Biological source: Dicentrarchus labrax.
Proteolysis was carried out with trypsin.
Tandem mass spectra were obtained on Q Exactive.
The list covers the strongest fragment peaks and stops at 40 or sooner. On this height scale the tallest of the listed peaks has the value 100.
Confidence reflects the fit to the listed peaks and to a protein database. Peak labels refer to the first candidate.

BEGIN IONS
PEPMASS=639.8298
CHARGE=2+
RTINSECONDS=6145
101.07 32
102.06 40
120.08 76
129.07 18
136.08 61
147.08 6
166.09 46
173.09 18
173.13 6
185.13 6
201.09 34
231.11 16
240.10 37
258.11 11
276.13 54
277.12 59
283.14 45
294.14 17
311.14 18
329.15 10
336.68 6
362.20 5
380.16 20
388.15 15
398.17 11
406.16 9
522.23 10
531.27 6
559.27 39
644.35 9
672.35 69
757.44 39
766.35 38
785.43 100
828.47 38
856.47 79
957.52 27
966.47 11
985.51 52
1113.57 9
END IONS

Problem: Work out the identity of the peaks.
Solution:
* 785.43 = b6
* 856.47 = b7
* 120.08 = Imm-F
* 672.35 = b5
* 277.12 = y2-17
* 276.13 = y2-18
* 985.51 = b8
* 166.09 = y1
* 102.06 = Imm-E
* 559.27 = b4
* 757.44 = a6
* 828.47 = a7
* 240.10 = int. EQ-18
* 201.09 = int. AE
* 101.07 = Imm-Q
* 957.52 = a8
* 173.09 = int. AE-28
* 294.14 = y2
* 258.11 = int. EQ
* 329.15 = int. AEQ
* 406.16 = y3-17
* 644.35 = a5
* 1113.57 = b9
* 336.68 = b5^2+
* 185.13 = int. LA
* 531.27 = a4

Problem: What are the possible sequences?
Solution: RLC[Carbamidomethyl]ELLAEQF (confident, 99%)
Probably co-isolated: YFSLPFC[Carbamidomethyl]AGSK (2+), giving b2 311.14, y4 362.20, b3 398.17, y5 522.23, y7 766.35, y9 966.47